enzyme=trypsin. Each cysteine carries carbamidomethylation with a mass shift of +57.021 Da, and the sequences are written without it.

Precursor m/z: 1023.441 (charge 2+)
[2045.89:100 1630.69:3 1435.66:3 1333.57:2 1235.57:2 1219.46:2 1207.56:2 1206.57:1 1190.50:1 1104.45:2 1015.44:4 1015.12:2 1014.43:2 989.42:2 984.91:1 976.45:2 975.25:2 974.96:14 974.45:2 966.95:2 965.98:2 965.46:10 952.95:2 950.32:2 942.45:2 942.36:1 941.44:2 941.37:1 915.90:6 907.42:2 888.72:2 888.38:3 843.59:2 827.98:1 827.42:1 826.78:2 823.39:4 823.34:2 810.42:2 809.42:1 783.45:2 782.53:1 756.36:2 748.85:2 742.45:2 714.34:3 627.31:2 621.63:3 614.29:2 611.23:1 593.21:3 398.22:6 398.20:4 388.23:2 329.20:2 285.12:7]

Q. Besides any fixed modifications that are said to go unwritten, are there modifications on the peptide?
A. Yes, the following: phosphorylation on S14.

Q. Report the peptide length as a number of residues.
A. It has 18 residues.

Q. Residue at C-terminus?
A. Arginine [R].

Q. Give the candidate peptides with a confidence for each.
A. SQSLPNSLDYTQTS(+79.97)DPGR (85%) or SQSLPNSLDYTQT(+79.97)SDPGR (10%)
Localization is not certain.

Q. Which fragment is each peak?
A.
  329.20 y3
  611.23 y5
  941.37 y8
  1104.45 y9
  1219.46 y10
  1630.69 y14
  915.90 y16 2+
  627.31 b6
  714.34 b7
  827.42 b8
  942.45 b9
  1206.57 b11
  1435.66 b13
  593.21 y5-H2O
  614.29 y6-H3PO4
  823.39 y15-H3PO4 2+
  285.12 b3-H2O
  398.20 b4-H2O
  809.42 b8-H2O
  974.45 parent-H3PO4 2+
  1014.43 parent-H2O 2+
  2045.89 parent

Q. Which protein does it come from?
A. Regulator of microtubule dynamics protein 3 (RMDN3, Q96TC7), residues 44 to 61.